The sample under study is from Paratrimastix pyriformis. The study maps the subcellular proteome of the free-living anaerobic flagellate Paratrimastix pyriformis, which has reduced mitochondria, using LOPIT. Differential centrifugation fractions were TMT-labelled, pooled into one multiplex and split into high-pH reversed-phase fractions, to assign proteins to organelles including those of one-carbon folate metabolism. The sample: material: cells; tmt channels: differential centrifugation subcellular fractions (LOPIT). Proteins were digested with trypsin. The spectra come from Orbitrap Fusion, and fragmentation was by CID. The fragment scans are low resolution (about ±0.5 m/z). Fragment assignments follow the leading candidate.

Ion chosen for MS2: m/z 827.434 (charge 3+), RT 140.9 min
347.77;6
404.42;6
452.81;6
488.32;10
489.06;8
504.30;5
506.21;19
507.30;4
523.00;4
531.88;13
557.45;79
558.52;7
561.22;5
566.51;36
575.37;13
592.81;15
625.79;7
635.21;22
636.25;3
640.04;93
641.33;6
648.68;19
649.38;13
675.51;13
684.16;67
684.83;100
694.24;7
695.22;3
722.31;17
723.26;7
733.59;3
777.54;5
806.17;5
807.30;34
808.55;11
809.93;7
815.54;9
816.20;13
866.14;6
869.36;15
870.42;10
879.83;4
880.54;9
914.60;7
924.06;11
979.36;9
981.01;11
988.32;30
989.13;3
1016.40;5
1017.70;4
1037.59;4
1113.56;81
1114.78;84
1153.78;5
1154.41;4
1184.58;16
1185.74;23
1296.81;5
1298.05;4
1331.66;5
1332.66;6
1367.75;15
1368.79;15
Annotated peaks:
mz,ion
347.77,b4++
404.42,b5++
452.81,b6++
488.32,b7++ or y4-H2O
506.21,y4
507.30,y4 M+1
531.88,b8++
557.45,y9++
575.37,b9++
592.81,y10++
635.21,y5
636.25,y5 M+1
640.04,b10-H2O++
648.68,b10++
675.51,b11-H2O++
684.83,b11++
694.24,b4
695.22,b4 M+1
722.31,y6
723.26,y6 M+1
807.30,b5
869.36,y7
870.42,y7 M+1
914.60,b15-H2O++
988.32,b16++
1016.40,y8
1113.56,y9
1153.78,b19++
1184.58,y10
1296.81,b10
1331.66,y11
1367.75,b11
1368.79,b11 M+1
Match: [+229.1629]-VHLDLPASSFAPFFSEPYAR [99%]
Modified residues: a TMT 6/10/11-plex tag on the N-terminus; Elemental formula: C115[13C]4H171N26[15N]O31; Theoretical neutral mass: 2479.2739 Da; Explained intensity: 64%; Backbone bonds with an ion: 13 of 19; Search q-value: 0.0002; Source protein: Auxin transport protein BIG (PAPYR_8637, A0ABQ8UET3); Position in protein: 1431-1450; Protein's organism: Paratrimastix pyriformis; Measured neutral mass: 2479.280 Da; Order not shown by the fragments: V1-D4, A7-S8, P17-A19